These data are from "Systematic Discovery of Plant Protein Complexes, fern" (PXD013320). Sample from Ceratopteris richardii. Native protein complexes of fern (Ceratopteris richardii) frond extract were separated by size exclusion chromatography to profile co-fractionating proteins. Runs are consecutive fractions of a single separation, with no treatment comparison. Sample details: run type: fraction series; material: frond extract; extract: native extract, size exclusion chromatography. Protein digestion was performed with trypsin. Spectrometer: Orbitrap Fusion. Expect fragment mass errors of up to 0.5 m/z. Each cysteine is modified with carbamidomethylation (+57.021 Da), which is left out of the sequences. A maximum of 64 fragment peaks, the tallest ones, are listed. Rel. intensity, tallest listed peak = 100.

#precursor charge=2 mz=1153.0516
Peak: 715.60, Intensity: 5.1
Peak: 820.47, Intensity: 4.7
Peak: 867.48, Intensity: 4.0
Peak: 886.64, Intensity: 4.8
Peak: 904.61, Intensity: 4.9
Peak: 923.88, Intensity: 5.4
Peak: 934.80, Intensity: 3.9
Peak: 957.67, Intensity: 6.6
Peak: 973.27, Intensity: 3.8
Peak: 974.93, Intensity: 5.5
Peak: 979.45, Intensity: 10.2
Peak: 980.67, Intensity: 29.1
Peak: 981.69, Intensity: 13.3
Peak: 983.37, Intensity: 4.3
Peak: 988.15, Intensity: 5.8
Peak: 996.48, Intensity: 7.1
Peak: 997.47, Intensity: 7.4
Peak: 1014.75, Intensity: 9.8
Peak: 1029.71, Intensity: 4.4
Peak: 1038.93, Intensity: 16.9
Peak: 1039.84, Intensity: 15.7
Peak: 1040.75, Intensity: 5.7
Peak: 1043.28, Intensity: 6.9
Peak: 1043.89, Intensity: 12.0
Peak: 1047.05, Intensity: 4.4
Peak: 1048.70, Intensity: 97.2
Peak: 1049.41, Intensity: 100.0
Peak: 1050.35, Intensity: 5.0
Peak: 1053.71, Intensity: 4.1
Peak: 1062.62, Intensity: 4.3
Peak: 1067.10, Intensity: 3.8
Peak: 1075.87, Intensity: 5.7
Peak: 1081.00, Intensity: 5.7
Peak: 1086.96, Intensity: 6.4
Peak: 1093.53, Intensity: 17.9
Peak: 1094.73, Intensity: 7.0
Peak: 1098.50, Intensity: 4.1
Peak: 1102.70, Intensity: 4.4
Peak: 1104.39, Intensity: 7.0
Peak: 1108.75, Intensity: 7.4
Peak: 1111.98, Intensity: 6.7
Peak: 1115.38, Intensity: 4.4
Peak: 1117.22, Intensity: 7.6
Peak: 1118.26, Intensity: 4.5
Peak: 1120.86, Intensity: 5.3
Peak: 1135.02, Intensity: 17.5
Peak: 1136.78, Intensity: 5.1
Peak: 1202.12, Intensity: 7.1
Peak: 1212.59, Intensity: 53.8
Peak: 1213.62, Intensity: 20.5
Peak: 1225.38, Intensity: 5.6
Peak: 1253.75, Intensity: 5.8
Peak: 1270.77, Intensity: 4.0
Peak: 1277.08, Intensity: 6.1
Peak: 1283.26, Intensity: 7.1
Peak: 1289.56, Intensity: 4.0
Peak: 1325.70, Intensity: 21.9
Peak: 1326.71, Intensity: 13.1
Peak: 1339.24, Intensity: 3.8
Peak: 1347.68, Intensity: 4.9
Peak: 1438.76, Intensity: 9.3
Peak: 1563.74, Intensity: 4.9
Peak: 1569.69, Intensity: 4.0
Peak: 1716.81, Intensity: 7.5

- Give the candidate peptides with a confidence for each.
  1) LAM[Oxidation]QEFMILPTGASSFSEAMK: 0.95

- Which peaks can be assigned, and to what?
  {"b_7": 867.48, "b_8": 980.67, "b_8 iso1": 981.69, "y_10-18": 996.48, "y_10-17": 997.47, "b_9": 1093.53, "b_9 iso1": 1094.73, "y_11-17": 1098.50, "y_12": 1212.59, "y_12 iso1": 1213.62, "y_13": 1325.70, "y_13 iso1": 1326.71, "y_14": 1438.76, "y_16": 1716.81}